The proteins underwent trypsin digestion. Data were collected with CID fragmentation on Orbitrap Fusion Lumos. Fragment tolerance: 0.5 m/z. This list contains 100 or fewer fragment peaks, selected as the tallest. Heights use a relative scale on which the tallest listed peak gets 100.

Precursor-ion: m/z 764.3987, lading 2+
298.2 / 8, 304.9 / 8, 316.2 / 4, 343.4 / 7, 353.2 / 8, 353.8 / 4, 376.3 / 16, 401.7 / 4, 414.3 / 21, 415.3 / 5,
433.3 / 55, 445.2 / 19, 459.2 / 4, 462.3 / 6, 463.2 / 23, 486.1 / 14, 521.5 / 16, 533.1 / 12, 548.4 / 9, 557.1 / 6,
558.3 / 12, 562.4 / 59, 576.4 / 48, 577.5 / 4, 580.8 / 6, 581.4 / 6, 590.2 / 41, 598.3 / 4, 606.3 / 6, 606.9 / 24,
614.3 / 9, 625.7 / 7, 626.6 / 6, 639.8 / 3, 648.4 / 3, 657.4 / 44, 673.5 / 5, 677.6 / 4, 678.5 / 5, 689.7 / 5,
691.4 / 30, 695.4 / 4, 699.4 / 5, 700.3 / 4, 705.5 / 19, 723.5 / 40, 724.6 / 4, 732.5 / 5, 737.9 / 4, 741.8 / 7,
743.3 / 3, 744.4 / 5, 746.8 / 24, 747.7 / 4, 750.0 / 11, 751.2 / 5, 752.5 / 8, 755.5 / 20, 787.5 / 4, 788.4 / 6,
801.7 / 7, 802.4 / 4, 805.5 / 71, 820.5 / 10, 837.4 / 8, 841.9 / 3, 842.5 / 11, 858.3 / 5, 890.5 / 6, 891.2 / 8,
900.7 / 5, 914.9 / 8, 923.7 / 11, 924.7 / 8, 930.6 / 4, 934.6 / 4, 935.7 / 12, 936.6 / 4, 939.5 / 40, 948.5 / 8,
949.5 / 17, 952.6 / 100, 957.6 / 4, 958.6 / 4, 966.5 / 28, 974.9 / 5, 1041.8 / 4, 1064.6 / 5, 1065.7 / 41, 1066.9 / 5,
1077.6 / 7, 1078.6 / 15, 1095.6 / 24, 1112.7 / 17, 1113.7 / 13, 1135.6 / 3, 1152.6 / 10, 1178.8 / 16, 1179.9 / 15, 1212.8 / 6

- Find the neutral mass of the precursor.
  Mass (neutral) 1526.783 Da, computed as (m/z − 1.00728) × 2.

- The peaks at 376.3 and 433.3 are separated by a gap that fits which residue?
  Peak-to-peak difference 57.0; matches glycine (G), residue mass 57.0.

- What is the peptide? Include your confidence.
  {"DVTFLFNEEGK[TMT6plex]": 0.99}

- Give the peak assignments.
  b3-H2O+ = 298.2, b3+ = 316.2, y1+ = 376.3, y2+ = 433.3, b4-H2O+ = 445.2, b4+ = 463.2, a5+ = 548.4, b5-H2O+ = 558.3, y3+ = 562.4, b5+ = 576.4, b5+ isotope = 577.5, y8++ = 606.9, y9++ = 657.4, y4-H2O+ = 673.5, y4+ = 691.4, a6+ = 695.4, b6-H2O+ = 705.5, b6+ = 723.5, b6+ isotope = 724.6, parent-H2O++ = 755.5, y5-H2O+ = 787.5, y5-NH3+ = 788.4, y5+ = 805.5, b7-NH3+ = 820.5, b7+ = 837.4, y6-H2O+ = 934.6, b8-H2O+ = 948.5, b8-NH3+ = 949.5, y6+ = 952.6, b8+ = 966.5, y7+ = 1065.7, b9-H2O+ = 1077.6, b9-NH3+ = 1078.6, b9+ = 1095.6, b10-NH3+ = 1135.6, b10+ = 1152.6, y8+ = 1212.8

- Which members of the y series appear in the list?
  y1, y2, y3, y4, y5, y6, y7, y8 and y9.